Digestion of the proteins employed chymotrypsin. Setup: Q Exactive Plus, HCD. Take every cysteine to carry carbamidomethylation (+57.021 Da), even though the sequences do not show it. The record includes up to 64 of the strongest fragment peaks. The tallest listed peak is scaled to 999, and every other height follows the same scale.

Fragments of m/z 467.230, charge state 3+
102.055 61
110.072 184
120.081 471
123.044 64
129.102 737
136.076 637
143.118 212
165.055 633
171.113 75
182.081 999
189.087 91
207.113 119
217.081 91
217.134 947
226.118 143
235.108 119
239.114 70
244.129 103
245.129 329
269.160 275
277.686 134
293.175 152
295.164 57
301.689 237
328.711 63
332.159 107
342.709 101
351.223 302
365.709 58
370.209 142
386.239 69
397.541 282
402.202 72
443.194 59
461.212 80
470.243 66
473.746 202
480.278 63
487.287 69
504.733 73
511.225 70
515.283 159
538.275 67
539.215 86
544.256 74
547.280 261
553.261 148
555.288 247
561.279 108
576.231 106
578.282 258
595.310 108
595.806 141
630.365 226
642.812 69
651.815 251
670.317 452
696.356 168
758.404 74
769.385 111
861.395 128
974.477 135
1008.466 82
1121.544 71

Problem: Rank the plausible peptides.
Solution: PFSEDKTDKGIY
Posterior probability: 99%

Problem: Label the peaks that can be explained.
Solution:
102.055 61 imm. E
110.072 184 ?
120.081 471 imm. F
123.044 64 ?
129.102 737 ?
136.076 637 imm. Y
143.118 212 internal-GI-CO
165.055 633 ?
171.113 75 internal-GI
182.081 999 y1
189.087 91 internal-SE-CO
207.113 119 internal-FS-CO
217.081 91 internal-SE
217.134 947 a2
226.118 143 ?
235.108 119 internal-FS
239.114 70 ?
244.129 103 internal-DK
245.129 329 b2
269.160 275 ?
277.686 134 ?
293.175 152 ?
295.164 57 y2
301.689 237 ?
328.711 63 ?
332.159 107 b3
342.709 101 ?
351.223 302 ?
365.709 58 ?
370.209 142 ?
386.239 69 ?
397.541 282 ?
402.202 72 internal-TDKG
443.194 59 b4-H2O
461.212 80 ?
470.243 66 y8^2+
473.746 202 ?
480.278 63 y4
487.287 69 ?
504.733 73 ?
511.225 70 ?
515.283 159 ?
538.275 67 ?
539.215 86 ?
544.256 74 b10-H2O^2+
547.280 261 ?
553.261 148 b10^2+
555.288 247 ?
561.279 108 ?
576.231 106 b5
578.282 258 y10^2+
595.310 108 y5
595.806 141 ?
630.365 226 ?
642.812 69 y11-H2O^2+
651.815 251 y11^2+
670.317 452 ?
696.356 168 y6
758.404 74 ?
769.385 111 ?
861.395 128 ?
974.477 135 ?
1008.466 82 ?
1121.544 71 ?